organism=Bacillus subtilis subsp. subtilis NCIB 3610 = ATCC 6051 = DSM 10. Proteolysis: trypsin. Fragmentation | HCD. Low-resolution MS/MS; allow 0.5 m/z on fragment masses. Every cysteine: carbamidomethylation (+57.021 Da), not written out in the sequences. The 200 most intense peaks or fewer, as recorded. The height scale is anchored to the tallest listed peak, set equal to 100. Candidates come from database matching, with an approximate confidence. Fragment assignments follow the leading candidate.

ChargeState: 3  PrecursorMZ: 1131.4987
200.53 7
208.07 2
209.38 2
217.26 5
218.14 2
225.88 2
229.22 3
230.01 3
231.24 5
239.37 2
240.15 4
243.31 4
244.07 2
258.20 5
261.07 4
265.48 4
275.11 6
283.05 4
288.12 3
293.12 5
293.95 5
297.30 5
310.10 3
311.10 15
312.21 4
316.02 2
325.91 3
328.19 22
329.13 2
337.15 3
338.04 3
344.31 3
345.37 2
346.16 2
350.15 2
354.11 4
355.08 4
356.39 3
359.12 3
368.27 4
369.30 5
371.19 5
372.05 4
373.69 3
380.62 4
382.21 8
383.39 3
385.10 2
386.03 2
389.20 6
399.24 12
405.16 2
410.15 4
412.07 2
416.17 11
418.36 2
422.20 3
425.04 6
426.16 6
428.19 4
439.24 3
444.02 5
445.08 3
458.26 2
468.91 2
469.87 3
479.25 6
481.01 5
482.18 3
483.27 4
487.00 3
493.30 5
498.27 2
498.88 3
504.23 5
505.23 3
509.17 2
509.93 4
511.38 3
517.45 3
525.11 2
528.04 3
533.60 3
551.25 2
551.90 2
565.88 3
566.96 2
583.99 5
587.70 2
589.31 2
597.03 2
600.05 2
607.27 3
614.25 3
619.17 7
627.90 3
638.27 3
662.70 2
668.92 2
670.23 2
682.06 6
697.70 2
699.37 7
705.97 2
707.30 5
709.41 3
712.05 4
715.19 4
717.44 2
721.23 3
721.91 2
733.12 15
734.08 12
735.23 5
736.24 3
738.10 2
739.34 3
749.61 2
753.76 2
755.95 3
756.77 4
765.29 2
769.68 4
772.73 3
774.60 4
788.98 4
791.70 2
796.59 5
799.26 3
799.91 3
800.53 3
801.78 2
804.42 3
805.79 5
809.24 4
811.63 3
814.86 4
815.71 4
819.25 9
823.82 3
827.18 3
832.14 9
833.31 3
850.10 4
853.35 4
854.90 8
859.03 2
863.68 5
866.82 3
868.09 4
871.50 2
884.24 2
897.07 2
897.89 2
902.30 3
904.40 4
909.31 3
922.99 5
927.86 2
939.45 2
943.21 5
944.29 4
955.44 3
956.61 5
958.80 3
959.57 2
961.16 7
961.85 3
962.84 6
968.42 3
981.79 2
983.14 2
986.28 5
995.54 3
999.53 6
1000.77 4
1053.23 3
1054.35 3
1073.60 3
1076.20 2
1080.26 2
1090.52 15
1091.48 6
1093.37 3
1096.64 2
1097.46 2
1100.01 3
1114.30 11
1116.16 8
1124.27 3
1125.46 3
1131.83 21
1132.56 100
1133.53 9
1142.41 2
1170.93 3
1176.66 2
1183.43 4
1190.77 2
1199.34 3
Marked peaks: y2 +NK 261.07, y3 +Q 389.20, y4 +D 504.23, y5 +D 619.17, y6 +N 733.12, y7 +V 832.14, y8 +E 961.16, y9 +E 1090.52, b3 +AQQ 328.19, b4 +A 399.24, b15^2 699.37, b3-NH3 311.10, y7+i 833.31
Possible peptides:
* AQQAQGGANAEGKADDNVVDAEYEEVNDDQNK 99%
Modified residues: none; Formula: C136H210N42O60; Mass error: +2.1 ppm; Cleavages seen: 11 of 31; Organism: Bacillus subtilis